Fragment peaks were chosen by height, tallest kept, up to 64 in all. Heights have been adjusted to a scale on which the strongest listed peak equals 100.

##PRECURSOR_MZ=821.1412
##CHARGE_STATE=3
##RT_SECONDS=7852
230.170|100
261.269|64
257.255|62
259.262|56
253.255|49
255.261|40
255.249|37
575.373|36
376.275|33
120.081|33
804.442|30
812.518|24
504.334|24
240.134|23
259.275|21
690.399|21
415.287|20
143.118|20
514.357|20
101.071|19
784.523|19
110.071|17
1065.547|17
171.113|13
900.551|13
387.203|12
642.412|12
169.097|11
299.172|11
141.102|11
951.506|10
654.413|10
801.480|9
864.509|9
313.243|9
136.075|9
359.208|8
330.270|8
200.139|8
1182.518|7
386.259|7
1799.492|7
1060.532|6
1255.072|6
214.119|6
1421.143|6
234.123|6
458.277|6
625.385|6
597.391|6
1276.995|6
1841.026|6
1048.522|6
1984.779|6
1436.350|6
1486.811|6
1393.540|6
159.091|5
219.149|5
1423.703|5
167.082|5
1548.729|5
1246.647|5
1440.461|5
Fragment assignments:
| m/z | ion |
|---|---|
| 376.275 | y(1) +K(+229.16) |
| 504.334 | y(2) +Q |
| 575.373 | y(3) +A |
| 690.399 | y(4) +D |
| 804.442 | y(5) +N |
| 951.506 | y(6) +F |
| 1065.547 | y(7) +N |
| 171.113 | b(2) +GL |
| 299.172 | b(3) +Q |
| 812.518 | b(6) +VGK(+229.16) |
| 1048.522 | y(7)-NH3 |
| 143.118 | a(2) |
| 784.523 | a(6) |
| 240.134 | int. PAA |
| 387.203 | int. PAAF |
| 514.357 | int. VGK(+229.16) |
| 597.391 | int. K(+229.16)PAA |
| 642.412 | int. QVGK(+229.16) |
| 101.071 | immonium Q |
| 120.081 | immonium F |
| 230.170 | cleaved tag |
Top hit: GLQVGK(+229.16)PAAFVVNFNDAQK(+229.16)
Confidence: 99%
Chemical formula: C107[13C]8H183N27[15N]2O30 | Bonds covered: 10 of 18 | Source protein: Calponin-homology (CH) domain-containing protein (MGAL_10B092334B, A0A8B6CEG0) | Taxon: Mytilus galloprovincialis | Observed mass: 2460.402 Da

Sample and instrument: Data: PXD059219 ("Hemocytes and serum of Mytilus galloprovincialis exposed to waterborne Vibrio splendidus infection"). The origin of the sample is Mytilus galloprovincialis. Conditions of this sample: run type: fraction series; material: hemocytes; tmt mix: 5 control and 5 Vibrio splendidus infected pools; fraction: high pH fraction 6. The proteins had been digested by trypsin. Source instrument: LTQ Orbitrap Elite.